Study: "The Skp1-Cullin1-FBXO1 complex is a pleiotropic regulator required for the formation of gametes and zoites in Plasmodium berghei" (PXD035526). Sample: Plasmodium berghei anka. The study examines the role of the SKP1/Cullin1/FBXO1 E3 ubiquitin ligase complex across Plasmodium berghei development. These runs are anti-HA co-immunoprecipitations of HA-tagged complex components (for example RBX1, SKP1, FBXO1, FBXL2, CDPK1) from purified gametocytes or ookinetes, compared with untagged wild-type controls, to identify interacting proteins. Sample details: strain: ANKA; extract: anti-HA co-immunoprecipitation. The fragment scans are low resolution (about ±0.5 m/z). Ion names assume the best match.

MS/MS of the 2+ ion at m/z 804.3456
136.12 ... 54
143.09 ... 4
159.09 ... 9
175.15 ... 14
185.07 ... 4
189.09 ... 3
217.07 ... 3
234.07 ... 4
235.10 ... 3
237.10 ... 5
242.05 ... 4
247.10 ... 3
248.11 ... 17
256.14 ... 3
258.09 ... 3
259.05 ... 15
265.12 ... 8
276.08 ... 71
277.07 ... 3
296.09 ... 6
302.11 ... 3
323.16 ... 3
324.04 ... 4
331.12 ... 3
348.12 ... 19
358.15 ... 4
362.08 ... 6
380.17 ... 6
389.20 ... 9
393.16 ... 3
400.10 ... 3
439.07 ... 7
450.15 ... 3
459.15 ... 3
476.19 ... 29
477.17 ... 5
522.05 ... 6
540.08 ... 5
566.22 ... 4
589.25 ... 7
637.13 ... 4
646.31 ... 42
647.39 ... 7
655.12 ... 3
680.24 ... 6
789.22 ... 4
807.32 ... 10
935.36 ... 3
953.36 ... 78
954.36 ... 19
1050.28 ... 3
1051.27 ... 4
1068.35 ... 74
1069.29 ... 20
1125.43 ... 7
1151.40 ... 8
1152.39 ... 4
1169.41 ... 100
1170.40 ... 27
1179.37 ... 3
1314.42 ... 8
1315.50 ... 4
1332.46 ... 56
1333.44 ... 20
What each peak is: y1 +R = 175.15, y2 +T = 276.08, y3 +I = 389.20, y4 +S = 476.19, y5 +L = 589.25, y6 +G = 646.31, y8 +FC(+57.02) = 953.36, y9 +D = 1068.35, y10 +T = 1169.41, b3 +DC(+57.02)Y = 439.07, b4 +T = 540.08, b5 +D = 655.12, y2-NH3 = 259.05, y4-NH3 = 459.15, y7-NH3 = 789.22, y8-H2O = 935.36, y10-H2O = 1151.40, b4-H2O = 522.05, b5-H2O = 637.13, b11-H2O = 1314.42, a2 = 248.11, y11 or b11 = 1332.46, imm Y = 136.12, y6+i = 647.39, y8+i = 954.36, y9+i = 1069.29, y10+i = 1170.40
Best match: DC(+57.02)YTDFC(+57.02)GLSITR
Confidence: 0.99
Not ruled out: n/a
PTMs: carbamidomethylation on C2 and carbamidomethylation on C7 | Molecular formula: C67H102N18O24S2 | Explained intensity: 78% | Backbone bonds with an ion: 9 of 12 | Measured neutral mass: 1606.677 Da